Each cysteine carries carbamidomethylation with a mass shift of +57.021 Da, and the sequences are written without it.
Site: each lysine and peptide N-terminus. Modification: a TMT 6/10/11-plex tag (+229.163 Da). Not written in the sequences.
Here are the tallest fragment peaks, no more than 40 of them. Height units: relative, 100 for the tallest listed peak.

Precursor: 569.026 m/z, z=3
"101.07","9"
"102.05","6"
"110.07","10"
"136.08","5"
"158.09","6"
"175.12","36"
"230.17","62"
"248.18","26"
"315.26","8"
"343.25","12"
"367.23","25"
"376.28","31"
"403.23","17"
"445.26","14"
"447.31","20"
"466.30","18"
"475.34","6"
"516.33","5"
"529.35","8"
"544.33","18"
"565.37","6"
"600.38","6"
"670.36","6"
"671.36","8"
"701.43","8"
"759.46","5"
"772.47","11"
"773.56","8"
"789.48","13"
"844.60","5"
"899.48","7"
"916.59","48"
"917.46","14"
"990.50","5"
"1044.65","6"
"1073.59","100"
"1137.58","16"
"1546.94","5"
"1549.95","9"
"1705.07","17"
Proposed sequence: KTIN(deam)QWVK
Confidence in the match: 0.98
Modified residues: deamidation on N4 | Intensity explained: 31% | Bond coverage: 4 of 7 | Protein match: Leukocyte elastase inhibitor (SERPINB1, P30740) | Position in protein: 130-137 | Protein's organism: Homo sapiens
Assigned peaks:
* 376.28 = y1
* 475.34 = y2
* 789.48 = y4
* 916.59 = b4
* 1044.65 = b5
* 773.56 = a3
* 1705.07 = precursor
* 101.07 = imm. Q
* 230.17 = intact tag

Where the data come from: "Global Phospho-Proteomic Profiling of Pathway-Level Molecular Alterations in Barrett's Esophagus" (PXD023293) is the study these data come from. Biological source: Homo sapiens. Sample details: material: esophageal biopsy; multiplexed: Barrett's esophagus, paired adjacent normal and non-Barrett's control biopsies. Digestion enzyme: trypsin. Note that the instrument was Q Exactive HF-X. These are deconvoluted peaks, so an ion of higher charge, the precursor included, can appear at its 1+ m/z.